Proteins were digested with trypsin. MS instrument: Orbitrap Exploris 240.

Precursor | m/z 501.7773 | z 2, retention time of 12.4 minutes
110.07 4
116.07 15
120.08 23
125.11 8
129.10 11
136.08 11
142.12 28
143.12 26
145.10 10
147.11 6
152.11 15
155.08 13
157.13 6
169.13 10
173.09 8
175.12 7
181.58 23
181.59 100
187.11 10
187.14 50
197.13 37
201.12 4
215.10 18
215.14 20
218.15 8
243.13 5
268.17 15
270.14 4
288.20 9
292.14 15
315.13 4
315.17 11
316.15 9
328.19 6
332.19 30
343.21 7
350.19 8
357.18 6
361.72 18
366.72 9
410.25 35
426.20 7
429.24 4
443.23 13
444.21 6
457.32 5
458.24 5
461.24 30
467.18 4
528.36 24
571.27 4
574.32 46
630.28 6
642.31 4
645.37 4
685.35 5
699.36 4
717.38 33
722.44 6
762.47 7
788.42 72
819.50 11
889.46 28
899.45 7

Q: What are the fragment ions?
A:
- 147.11: y1
- 218.15: y2
- 332.19: y3
- 461.24: y4
- 574.32: y5
- 717.38: y6
- 788.42: y7
- 889.46: y8
- 215.14: b2
- 429.24: b4
- 129.10: y1-H2O
- 201.12: y2-NH3
- 315.17: y3-NH3
- 443.23: y4-H2O
- 444.21: y4-NH3
- 699.36: y6-H2O
- 350.19: y6-H2O²⁺
- 197.13: b2-H2O
- 268.17: b3-H2O
- 187.14: a2
- 145.10: internal-TA-CO
- 155.08: internal-TA-H2O
- 173.09: internal-TA
- 187.11: internal-AE[Methyl]-CO
- 215.10: internal-AE[Methyl]
- 243.13: internal-IE
- 315.13: internal-ENA
- 316.15: internal-TAE[Methyl]
- 328.19: internal-AE[Methyl]I
- 357.18: internal-IEN

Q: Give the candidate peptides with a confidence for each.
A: LTAE[Methyl]IENAK
Confidence: 90%
Could also be: none

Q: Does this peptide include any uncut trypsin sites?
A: No.

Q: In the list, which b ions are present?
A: b2 and b4.

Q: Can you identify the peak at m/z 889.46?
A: m/z 889.46 represents y8, namely the last 8 residues (TAEIENAK), charge 1+.